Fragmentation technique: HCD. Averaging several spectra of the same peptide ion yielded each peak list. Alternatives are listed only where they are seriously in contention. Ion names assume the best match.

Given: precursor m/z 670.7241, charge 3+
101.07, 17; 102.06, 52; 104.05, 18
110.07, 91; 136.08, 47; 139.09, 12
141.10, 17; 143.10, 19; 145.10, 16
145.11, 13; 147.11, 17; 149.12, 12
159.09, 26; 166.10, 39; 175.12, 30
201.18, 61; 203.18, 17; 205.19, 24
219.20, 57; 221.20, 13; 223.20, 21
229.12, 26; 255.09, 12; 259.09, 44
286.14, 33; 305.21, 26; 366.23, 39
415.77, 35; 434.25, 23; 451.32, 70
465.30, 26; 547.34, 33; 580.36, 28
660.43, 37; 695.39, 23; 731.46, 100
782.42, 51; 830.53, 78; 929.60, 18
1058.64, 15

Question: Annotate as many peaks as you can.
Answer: y1 +K(itraq8) 451.32, y2 +E 580.36, y3 +N(deam) 695.39, y4 +S 782.42, b1 +(itraq8)-E 434.25, b2 +I 547.34, b3 +L 660.43, b4 +A 731.46, b5 +V 830.53, b6 +V 929.60, b7 +E 1058.64, imm E 102.06, whole tag 305.21

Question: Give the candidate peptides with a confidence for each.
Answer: {"(itraq8)-EILAVVEAVSN(deam)EK(itraq8)": 0.99}

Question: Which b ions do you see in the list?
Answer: b1, b2, b3, b4, b5, b6 and b7.

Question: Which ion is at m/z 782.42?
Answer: The signal at m/z 782.42 corresponds to y4, namely the last 4 residues (SNEK), charge 1+.